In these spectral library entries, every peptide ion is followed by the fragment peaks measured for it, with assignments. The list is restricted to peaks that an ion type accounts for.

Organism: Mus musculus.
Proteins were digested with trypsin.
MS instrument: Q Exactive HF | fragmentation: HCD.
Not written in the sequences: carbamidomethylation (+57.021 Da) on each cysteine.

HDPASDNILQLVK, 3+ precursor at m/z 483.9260
129.102 82 y1-H2O
130.086 58 y1-NH3
147.112 76 y1
246.180 34 y2
253.092 100 b2
355.233 38 int. ILQ
359.264 23 y3
421.179 40 b4
470.297 26 y4-NH3
487.323 12 y4
600.405 69 y5
623.240 29 b6
Posterior probability: 0.99